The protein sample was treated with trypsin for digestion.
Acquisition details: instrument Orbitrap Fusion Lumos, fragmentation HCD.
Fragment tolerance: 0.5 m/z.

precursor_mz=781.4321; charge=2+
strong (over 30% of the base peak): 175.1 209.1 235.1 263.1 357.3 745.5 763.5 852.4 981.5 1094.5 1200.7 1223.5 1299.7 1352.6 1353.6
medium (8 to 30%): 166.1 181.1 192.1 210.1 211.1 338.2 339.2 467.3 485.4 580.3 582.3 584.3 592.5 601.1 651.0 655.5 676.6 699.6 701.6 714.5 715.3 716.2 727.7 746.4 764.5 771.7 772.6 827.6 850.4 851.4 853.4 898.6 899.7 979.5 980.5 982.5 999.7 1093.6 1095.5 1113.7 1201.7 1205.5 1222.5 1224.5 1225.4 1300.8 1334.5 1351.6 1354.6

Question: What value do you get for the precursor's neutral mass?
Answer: 1560.850 Da, calculated as (m/z − 1.00728) × 2.

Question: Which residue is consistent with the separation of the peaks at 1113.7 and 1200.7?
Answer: The interval measures 87.0 and matches serine (S), residue mass 87.0.

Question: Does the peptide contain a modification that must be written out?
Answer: Modifications to report: none.

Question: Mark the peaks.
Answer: 357.3 = y(3), 485.4 = y(4), 655.5 = y(6), 827.6 = y(8), 898.6 = y(9), 999.7 = y(10), 1113.7 = y(11), 1200.7 = y(12), 601.1 = y(12)++, 1299.7 = y(13), 263.1 = b(2), 467.3 = y(4)-H2O, 235.1 = a(2), 772.6 = prec-H2O++, 899.7 = y(9) iso1, 1201.7 = y(12) iso1, 1300.8 = y(13) iso1

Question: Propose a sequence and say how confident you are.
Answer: YVVSNTAGDGIKPLK
Posterior probability: 0.99
Runners-up: none close

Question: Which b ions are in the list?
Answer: b2.

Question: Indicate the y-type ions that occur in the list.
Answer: y3, y4, y6, y8, y9, y10, y11, y12 and y13.

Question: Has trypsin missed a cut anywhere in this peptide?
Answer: Zero missed sites.

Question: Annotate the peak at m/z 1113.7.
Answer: m/z: 1113.7 | Ion: y(11) | Description: the last 11 residues (NTAGDGIKPLK), charge 1+